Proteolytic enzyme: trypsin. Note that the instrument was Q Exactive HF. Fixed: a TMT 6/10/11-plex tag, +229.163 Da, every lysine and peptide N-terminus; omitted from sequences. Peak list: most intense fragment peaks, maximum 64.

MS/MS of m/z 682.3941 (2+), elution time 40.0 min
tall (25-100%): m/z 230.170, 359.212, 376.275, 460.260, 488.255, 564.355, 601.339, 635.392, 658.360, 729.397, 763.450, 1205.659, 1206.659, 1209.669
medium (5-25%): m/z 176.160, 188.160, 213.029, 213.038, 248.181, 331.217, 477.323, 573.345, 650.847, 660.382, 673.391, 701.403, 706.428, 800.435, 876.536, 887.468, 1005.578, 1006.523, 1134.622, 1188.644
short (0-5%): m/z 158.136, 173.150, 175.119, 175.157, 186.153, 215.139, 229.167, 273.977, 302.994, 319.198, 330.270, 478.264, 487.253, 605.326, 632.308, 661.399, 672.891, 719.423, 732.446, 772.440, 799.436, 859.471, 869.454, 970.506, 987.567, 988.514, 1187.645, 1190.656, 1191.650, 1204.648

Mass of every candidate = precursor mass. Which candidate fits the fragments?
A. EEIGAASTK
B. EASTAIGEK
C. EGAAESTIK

Selected: A, EEIGAASTK.

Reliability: high, 99%
Assigned peaks:
230.170 cleaved tag
331.217 a1+
359.212 b1+
376.275 y1+
460.260 a2+
477.323 y2+
488.255 b2+
564.355 y3+
573.345 a3+
601.339 b3+
635.392 y4+
658.360 b4+
673.391 prec-H2O++
701.403 a5+
706.428 y5+
729.397 b5+
763.450 y6+
772.440 a6+
800.435 b6+
859.471 a7+
869.454 b7-H2O+
876.536 y7+
887.468 b7+
970.506 b8-H2O+
987.567 y8-H2O+
988.514 b8+
1005.578 y8+